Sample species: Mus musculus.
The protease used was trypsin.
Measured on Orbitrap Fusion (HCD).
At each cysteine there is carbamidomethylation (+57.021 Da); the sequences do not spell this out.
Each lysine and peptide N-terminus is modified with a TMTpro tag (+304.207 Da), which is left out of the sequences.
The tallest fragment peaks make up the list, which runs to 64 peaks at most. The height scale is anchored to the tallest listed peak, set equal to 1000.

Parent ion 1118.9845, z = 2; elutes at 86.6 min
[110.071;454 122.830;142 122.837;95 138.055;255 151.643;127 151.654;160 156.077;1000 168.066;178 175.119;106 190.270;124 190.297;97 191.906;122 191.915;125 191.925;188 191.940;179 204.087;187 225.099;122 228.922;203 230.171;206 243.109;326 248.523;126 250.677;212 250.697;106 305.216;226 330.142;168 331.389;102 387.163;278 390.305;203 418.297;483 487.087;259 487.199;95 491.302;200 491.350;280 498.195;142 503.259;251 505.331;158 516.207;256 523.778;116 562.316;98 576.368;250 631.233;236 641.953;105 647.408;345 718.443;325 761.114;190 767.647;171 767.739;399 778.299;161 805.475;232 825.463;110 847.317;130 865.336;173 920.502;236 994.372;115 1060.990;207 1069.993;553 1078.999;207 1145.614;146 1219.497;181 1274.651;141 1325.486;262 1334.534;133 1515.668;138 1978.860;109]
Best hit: ISAAASDS(+79.97)GVESFDEGSSH
How sure: high, 99%
Elemental formula: C83[13C]7H139N22[15N]2O40P
Mass error: +2.3 ppm
Share of listed intensity explained: 52%
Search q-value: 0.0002
Organism: Mus musculus
Observed mass: 2235.954 Da
Residues whose order the peaks leave open: S8-V10
Ions assigned: 156.077: y(1)+, 243.109: y(2)+, 330.142: y(3)+, 387.163: y(4)+, 516.207: y(5)+, 631.233: y(6)+, 778.299: y(7)+, 865.336: y(8)+, 994.372: y(9)+, 418.297: b(1)+, 505.331: b(2)+, 576.368: b(3)+, 647.408: b(4)+, 718.443: b(5)+, 805.475: b(6)+, 920.502: b(7)+, 225.099: y(2)-H2O+, 498.195: y(5)-H2O+, 847.317: y(8)-H2O+, 1219.497: y(12)-H3PO4+, 1145.614: b(10)-H3PO4+, 1274.651: b(11)-H3PO4+, 390.305: a(1)+, 1069.993: precursor-H3PO4++, 110.071: imm. H, 305.216: cleaved tag